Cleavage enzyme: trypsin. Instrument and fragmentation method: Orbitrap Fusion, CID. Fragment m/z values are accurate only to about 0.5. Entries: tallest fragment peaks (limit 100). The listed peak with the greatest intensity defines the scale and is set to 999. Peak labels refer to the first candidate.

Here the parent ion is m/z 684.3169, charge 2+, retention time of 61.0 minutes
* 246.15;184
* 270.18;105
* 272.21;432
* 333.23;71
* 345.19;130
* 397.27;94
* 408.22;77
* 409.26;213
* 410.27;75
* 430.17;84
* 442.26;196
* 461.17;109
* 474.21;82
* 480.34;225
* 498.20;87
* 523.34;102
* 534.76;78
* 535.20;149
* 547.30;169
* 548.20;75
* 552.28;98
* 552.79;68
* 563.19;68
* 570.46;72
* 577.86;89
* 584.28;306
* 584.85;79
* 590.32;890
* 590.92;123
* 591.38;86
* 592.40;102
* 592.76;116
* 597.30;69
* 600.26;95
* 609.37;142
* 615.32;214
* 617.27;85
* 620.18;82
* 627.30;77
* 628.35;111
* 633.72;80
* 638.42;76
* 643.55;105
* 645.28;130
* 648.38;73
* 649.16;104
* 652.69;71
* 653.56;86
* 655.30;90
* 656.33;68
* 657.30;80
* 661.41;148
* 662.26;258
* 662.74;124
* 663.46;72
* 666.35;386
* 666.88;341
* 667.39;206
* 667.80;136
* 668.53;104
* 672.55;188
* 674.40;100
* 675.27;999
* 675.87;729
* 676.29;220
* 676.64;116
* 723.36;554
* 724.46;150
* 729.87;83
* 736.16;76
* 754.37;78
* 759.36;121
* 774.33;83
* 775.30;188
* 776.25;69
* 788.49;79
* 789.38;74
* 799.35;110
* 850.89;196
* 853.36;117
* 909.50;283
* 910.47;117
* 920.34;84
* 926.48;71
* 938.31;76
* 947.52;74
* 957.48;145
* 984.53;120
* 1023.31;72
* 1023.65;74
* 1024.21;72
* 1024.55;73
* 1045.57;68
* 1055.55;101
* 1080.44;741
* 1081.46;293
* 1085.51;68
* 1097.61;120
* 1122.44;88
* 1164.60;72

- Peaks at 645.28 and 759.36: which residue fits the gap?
  Measured gap 114.08 versus residue mass 114.04: a match to asparagine (N).

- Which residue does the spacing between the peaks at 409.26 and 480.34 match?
  The spacing of 71.08 matches alanine (A), whose residue mass is 71.04.

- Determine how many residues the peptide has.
  The peptide is 12 residues long.

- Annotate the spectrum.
  y2 at 246.15, y3 at 409.26, y4 at 480.34, y5 at 609.37, y6 at 723.36, y7 at 909.50, y9 at 1080.44, y10++ at 590.32, b4 at 345.19, b6 at 645.28, b7 at 759.36, b10 at 1122.44, b3-H2O at 270.18, b5-NH3 at 442.26, b6-H2O at 627.30, prec-H2O++ at 675.27, y3 iso1 at 410.27, y6 iso1 at 724.46, y7 iso1 at 910.47, y9 iso1 at 1081.46

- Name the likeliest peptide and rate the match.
  TSVGNWNEAYAR
How sure: near certain
Other possibilities: none

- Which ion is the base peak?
  The peak at m/z 675.27 belongs to prec-H2O++, i.e. the whole peptide after loss of water.

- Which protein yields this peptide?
  Protein kinase domain-containing protein (AB1Y20_023626, A0AB34JHE2), residues 11 to 22.

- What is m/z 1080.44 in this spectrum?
  m/z 1080.44 is due to y9, that is, the last 9 residues (GNWNEAYAR), charge 1+.